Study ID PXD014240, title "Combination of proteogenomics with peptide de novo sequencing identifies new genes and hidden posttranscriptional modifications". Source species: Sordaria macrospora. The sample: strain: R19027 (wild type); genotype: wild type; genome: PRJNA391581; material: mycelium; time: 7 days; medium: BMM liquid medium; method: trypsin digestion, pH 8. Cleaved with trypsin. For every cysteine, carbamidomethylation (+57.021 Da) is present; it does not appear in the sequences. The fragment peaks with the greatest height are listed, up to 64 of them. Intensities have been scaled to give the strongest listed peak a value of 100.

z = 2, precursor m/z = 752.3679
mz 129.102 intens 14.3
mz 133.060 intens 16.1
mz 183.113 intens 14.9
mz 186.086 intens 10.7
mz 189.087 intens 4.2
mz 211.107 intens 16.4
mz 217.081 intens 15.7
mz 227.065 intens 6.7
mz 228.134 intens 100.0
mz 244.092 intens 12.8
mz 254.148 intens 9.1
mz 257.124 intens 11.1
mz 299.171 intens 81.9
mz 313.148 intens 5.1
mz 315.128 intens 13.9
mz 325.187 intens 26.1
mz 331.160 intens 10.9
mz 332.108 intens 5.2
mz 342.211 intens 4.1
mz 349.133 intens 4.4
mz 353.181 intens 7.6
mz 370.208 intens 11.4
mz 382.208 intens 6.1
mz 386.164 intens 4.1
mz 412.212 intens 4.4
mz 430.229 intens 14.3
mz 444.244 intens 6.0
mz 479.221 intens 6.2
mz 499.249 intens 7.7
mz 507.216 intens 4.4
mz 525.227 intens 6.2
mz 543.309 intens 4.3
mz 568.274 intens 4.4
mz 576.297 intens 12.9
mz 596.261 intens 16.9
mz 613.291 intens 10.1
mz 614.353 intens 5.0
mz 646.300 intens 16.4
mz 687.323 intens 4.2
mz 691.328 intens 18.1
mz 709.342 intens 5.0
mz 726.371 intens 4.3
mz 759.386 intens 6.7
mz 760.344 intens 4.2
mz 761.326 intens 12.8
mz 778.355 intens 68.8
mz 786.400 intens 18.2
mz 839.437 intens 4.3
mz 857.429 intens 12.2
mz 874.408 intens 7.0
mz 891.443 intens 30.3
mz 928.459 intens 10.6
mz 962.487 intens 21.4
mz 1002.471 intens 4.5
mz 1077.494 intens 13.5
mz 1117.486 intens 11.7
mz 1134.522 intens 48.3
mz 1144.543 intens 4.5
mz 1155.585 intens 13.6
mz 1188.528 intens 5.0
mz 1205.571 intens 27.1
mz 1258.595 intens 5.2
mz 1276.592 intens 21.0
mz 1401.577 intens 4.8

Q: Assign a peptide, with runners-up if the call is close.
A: {"LNAAGDAISDKVSEN": 0.99}

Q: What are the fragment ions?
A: b2 at 228.13, b3 at 299.17, y7 at 778.36, y11 at 1134.52, y8 at 891.44, y12 at 1205.57, y9 at 962.49, y13 at 1276.59, y6 at 691.33, b7-NH3 at 596.26, b2-NH3 at 211.11, y1 at 133.06, SE internal at 217.08, SDKV internal at 430.23, AAGD internal at 315.13, b12 at 1155.59, y10 at 1077.49, y5 at 576.30, y7-NH3 at 761.33, y2-H2O at 244.09, y11-NH3 at 1117.49, b4 at 370.21, NAA internal at 257.12, SDK internal at 331.16, NA internal at 186.09, b7 at 613.29, b4-NH3 at 353.18, y8-NH3 at 874.41, b6-NH3 at 525.23, ISDK internal at 444.24, y13-H2O at 1258.60, y3-NH3 at 332.11, SDK-H2O internal at 313.15, y12-NH3 at 1188.53, b8-NH3 at 709.34, y3 at 349.13, b8 at 726.37, y7-H2O at 760.34, SE-CO internal at 189.09, a4 at 342.21

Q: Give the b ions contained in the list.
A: b2, b3, b4, b7, b8 and b12.

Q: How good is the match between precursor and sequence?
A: Theory gives m/z 752.3679; the error is then 0.0 ppm.